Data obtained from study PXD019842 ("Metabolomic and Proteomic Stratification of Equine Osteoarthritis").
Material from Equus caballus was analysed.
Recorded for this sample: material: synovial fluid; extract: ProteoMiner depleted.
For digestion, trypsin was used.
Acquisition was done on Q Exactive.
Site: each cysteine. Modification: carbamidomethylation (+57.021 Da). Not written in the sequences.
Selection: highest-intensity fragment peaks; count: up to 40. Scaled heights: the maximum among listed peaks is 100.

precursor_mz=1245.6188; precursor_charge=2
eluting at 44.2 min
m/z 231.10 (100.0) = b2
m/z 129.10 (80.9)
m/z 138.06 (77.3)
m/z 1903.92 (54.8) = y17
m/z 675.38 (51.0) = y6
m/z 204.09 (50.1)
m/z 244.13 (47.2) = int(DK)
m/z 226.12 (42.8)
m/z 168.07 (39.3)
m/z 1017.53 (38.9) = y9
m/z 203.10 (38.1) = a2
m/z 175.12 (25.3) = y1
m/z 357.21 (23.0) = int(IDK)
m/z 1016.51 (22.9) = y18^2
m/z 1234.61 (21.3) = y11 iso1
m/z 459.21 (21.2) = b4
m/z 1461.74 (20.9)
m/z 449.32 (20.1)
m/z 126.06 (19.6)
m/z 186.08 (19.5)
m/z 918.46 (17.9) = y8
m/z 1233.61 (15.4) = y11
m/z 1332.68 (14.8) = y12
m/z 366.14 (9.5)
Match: TEIDKPSQMQVTDVQDNSISVR (good, 90%)
Molecular formula: C102H172N30O40S; Calculated monoisotopic mass: 2489.2068 Da; Mass error: +6.5 ppm; Intensity explained: 56%; Backbone bonds with an ion: 9 of 21; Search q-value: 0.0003; From protein: Fibronectin (FN1, Q28377); Residues: 1631-1652; Protein's organism: Equus caballus; Precursor neutral mass: 2489.223 Da